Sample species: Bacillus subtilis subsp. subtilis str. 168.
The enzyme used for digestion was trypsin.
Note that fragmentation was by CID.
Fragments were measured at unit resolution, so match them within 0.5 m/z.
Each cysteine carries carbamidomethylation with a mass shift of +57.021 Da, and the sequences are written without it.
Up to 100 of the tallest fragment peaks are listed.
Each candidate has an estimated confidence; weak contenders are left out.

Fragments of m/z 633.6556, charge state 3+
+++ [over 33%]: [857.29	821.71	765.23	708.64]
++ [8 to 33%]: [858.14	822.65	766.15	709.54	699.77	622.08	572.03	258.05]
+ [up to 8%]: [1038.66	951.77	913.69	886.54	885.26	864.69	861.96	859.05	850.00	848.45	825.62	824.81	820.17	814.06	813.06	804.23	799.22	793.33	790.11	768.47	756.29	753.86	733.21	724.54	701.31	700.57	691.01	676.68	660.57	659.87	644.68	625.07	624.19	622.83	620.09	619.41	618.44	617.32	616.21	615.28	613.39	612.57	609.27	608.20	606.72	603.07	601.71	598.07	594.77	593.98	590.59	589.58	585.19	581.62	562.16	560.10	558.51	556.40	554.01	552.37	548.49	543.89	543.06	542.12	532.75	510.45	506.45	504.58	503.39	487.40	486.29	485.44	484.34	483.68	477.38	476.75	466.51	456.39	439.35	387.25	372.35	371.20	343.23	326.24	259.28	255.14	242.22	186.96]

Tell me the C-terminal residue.
That is lysine (K).

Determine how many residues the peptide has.
17 residues.

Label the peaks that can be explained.
593.98 y10(2+) | 708.64 y12(2+) | 765.23 y13(2+) | 821.71 y14(2+) | 857.29 y15(2+) | 572.03 y15(3+) | 186.96 b2 | 258.05 b3 | 371.20 b4 | 484.34 b5 | 699.77 y12-18(2+) or y12-17(2+) | 372.35 b4 iso1

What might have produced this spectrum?
GEALIQTAYGEM(ox)KSEKK (confident)

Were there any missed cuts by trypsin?
2 missed, following K13 and K16.